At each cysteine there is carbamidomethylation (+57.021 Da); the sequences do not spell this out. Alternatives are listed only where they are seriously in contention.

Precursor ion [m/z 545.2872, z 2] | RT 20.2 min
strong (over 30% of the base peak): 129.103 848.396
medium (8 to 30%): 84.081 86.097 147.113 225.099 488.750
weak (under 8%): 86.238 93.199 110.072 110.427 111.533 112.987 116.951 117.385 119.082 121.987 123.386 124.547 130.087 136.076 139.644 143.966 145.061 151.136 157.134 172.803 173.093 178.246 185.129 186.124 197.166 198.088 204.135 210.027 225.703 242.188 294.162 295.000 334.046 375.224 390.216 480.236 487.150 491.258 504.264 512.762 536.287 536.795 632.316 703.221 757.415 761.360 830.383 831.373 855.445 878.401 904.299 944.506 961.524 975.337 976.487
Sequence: IKSEQNWGK (high)
Calculated mass: 1088.5615 Da; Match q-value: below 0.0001; Observed mass: 1088.560 Da
Ion assignments:
m/z 84.081: K-NH3 immonium
m/z 86.097: L/I immonium
m/z 129.103: y1-H2O
m/z 130.087: y1-NH3
m/z 147.113: y1
m/z 186.124: y2-H2O
m/z 204.135: y2
m/z 242.188: b2
m/z 390.216: y3
m/z 480.236: y8-NH3++
m/z 488.750: y8++
m/z 504.264: y4
m/z 536.287: prec-H2O++
m/z 632.316: y5
m/z 761.360: y6
m/z 830.383: y7-H2O
m/z 831.373: y7-NH3
m/z 848.396: y7
m/z 976.487: y8

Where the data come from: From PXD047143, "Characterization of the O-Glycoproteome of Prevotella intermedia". The specimen is from Prevotella intermedia ATCC 25611 = DSM 20706. Conditions of this sample: strain: ATCC 25611. Digestion of the proteins employed trypsin. The instrument used was Orbitrap Fusion Lumos.